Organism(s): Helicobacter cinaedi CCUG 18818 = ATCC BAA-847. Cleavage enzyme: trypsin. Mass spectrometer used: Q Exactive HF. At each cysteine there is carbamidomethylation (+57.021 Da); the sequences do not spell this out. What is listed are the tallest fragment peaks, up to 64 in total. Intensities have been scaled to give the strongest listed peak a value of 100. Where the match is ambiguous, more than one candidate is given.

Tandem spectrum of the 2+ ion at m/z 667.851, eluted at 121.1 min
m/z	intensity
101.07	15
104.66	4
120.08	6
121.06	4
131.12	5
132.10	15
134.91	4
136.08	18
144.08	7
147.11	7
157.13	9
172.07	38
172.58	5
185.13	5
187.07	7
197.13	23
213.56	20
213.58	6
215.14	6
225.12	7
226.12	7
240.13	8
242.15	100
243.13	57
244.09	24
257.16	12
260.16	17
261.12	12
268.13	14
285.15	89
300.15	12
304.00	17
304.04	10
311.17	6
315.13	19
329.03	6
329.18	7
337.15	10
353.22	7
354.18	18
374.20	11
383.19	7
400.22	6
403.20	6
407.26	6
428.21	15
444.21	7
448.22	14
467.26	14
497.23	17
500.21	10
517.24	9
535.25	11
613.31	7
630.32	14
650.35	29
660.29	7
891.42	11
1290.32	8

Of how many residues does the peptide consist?
12 amino acid residues.

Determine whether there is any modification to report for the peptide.
No reportable modification.

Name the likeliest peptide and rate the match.
  NGLYSIQDALQL	99%

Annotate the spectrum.
| m/z | ion |
|---|---|
| 132.10 | y1 |
| 260.16 | y2 |
| 172.07 | b2 |
| 285.15 | b3 |
| 448.22 | b4 |
| 535.25 | b5 |
| 891.42 | b8 |
| 242.15 | y2-H2O |
| 243.13 | y2-NH3 |
| 268.13 | b3-NH3 |
| 517.24 | b5-H2O |
| 630.32 | b6-H2O |
| 144.08 | a2 |
| 257.16 | a3 |
| 300.15 | int. DAL |
| 311.17 | int. SIQ-H2O |
| 315.13 | int. QDA |
| 329.18 | int. SIQ |
| 428.21 | int. IQDA |
| 444.21 | int. SIQD |
| 101.07 | Imm-Q |
| 136.08 | Imm-Y |

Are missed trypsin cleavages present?
Zero.

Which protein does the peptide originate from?
4-hydroxy-tetrahydrodipicolinate reductase (dapB, A0AAI8MNQ4), residues 244 to 255.

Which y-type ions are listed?
y1 and y2.